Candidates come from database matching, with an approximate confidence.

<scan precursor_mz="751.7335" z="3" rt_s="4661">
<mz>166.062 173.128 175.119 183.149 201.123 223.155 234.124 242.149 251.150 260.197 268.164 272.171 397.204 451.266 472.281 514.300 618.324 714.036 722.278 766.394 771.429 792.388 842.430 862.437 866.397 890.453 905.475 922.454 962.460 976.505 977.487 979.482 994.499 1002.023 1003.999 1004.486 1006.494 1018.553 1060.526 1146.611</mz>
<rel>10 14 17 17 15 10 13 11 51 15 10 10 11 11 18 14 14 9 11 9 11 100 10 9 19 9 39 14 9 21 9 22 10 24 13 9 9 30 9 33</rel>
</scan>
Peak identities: y1 at 175.119; a2 at 223.155; int QI at 242.149; b2 at 251.150; y3 at 451.266; b11++ at 618.324; y18+++ at 714.036; y6 at 792.388; b8 at 866.397; y7 at 905.475; b9-NH3 at 962.460; b9 at 979.482; y17++ at 1002.023; y8 at 1018.553; y9 at 1146.611
Sequences that fit: {"LHNSAVDELKQIIPEDLYR": "99%"}
Mods: none
Formula: C100H161N27O32
Monoisotopic mass: 2252.1801 Da
Matched intensity: 57%
Species: Nasonia vitripennis
Precursor neutral mass: 2252.179 Da

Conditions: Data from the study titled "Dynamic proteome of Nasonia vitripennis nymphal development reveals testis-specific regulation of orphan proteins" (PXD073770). Sampled organism(s): Nasonia vitripennis. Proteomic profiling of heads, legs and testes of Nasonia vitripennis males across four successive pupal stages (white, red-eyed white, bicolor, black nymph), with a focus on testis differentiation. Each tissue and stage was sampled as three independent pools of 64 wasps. Proteins were proteolysed with trypsin. The mass spectrometer was Q Exactive HF.